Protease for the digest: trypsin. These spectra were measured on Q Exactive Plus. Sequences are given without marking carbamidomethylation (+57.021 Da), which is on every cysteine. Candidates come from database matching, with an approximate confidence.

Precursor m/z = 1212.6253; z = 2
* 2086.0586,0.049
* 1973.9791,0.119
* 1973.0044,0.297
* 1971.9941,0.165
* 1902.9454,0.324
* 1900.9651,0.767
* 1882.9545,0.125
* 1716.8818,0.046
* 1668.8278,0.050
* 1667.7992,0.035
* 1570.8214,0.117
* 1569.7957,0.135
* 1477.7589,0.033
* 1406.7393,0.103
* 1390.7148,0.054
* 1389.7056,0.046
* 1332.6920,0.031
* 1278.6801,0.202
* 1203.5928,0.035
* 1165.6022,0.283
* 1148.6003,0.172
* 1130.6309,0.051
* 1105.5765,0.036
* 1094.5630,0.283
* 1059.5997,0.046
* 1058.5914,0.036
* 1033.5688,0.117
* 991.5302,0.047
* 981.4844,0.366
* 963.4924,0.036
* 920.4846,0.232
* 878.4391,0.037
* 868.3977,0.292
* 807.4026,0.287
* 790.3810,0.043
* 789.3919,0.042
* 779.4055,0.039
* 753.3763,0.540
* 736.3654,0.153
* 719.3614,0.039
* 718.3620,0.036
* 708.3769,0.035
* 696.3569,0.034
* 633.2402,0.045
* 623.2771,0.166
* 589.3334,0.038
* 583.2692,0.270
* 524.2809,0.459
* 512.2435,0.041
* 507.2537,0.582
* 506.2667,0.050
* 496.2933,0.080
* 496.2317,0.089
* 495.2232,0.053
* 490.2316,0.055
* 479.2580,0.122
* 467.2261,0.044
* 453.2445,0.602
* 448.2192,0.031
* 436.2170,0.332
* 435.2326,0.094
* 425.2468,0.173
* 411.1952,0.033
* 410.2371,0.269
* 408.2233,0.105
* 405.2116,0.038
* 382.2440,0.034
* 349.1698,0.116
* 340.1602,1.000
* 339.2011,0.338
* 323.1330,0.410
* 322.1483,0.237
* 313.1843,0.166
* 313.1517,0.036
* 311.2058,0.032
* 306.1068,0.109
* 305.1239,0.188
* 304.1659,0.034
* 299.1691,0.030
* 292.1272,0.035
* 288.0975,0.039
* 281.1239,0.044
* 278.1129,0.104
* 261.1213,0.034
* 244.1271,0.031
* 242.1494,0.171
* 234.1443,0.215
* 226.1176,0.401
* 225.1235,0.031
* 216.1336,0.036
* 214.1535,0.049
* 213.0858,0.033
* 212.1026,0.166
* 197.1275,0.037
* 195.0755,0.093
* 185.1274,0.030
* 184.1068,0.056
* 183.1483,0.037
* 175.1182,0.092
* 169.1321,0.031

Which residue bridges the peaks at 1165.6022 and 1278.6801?
The residue matching the gap of 113.0779 is leucine or isoleucine (L/I), residue mass 113.0841.

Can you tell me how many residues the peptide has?
Residue count: 22.

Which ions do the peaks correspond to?
ion	m/z
a2	184.1068
int(LA)	185.1274
b2-NH3	195.0755
b2	212.1026
int(QL-CO)	214.1535
y2-H2O	216.1336
int(PQ)	226.1176
y2	234.1443
int(QL)	242.1494
int(YQ)	292.1272
int(QLA)	313.1843
b3-H2O	322.1483
b3-NH3	323.1330
int(PQL)	339.2011
b3	340.1602
y3	349.1698
int(YQL)	405.2116
int(PQLA)	410.2371
a4	425.2468
b4-H2O	435.2326
b4-NH3	436.2170
b4	453.2445
int(PSFY)	495.2232
y4	496.2317
b5-H2O	506.2667
b5-NH3	507.2537
b5	524.2809
y5	583.2692
int(PSFYQ)	623.2771
y6	696.3569
int(PSFYQL)	736.3654
y7	753.3763
y8	868.3977
y9	981.4844
y10	1094.5630
y11	1165.6022
y12	1278.6801
y13-NH3	1389.7056
y13-NH3 isotope	1390.7148
y13	1406.7393
y14	1569.7957
y15	1716.8818
y17-H2O	1882.9545
y17	1900.9651
y18	1971.9941
y18 isotope	1973.0044

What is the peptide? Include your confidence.
NPQLAPSFYQLALLDGLSFDSK (99%)

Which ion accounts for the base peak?
What appears at m/z 340.1602 is b3, namely the first 3 residues (NPQ), charge 1+.